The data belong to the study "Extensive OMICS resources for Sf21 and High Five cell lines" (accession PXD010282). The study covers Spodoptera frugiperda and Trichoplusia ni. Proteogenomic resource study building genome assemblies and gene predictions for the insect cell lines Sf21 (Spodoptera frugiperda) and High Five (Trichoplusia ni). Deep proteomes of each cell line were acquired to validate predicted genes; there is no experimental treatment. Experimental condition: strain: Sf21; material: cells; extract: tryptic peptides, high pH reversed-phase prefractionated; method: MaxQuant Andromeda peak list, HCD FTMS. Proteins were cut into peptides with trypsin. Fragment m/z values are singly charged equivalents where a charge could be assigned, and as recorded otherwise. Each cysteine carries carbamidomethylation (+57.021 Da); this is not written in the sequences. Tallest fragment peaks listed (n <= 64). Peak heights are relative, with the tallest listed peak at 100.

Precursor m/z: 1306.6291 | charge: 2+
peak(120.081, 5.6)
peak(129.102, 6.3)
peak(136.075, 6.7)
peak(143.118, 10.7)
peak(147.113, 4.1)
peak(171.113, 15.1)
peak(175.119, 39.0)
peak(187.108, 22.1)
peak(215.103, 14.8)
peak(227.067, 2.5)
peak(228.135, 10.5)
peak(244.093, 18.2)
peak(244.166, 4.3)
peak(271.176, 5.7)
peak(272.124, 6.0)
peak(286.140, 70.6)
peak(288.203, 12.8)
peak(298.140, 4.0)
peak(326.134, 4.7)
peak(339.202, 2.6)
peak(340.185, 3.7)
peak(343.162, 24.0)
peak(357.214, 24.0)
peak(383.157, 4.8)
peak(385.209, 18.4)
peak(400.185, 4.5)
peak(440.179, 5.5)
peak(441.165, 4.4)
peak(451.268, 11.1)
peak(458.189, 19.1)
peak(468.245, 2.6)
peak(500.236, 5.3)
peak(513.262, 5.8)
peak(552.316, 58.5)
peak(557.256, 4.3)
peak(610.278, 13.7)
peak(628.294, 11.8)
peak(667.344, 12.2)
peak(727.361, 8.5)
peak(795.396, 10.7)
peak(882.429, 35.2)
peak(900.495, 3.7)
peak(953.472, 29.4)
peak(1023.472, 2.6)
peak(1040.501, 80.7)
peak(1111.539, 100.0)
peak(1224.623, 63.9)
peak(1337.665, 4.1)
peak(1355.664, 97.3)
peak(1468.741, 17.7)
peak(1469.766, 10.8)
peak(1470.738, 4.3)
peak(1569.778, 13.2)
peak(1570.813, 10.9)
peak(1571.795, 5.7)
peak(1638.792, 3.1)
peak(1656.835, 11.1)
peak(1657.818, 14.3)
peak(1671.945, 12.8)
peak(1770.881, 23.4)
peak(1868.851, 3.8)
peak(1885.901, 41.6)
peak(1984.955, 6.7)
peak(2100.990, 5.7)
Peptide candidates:
  GLDVQDVDNSTIMLASASQDTYIR | 0.99
PTMs: none
Backbone bonds with an ion: 22 of 23
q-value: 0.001
Ions assigned: 1111.539 y10; 1355.664 y12; 1040.501 y9; 286.140 b3; 1224.623 y11; 552.316 y4; 1885.901 y17; 175.119 y1; 882.429 y7; 953.472 y8; 357.214 a4; 343.162 internal DVQ; 1770.881 y16; 187.108 internal DV-28; 458.189 internal DVQD; 385.209 b4; 244.093 internal QD; 1468.741 y13; 171.113 b2; 215.103 internal DV; 610.278 b6-18; 1569.778 y14; 288.203 y2; 667.344 y5; 628.294 b6; 451.268 y3; 1656.835 y15; 143.118 a2; 795.396 y6; 228.135 internal VQ; 727.361 b7; 136.075 imm(Y); 1984.955 y18; 513.262 b5; 271.176 y2-17; 1337.665 y12-18; 1868.851 y17-17; 1023.472 y9-17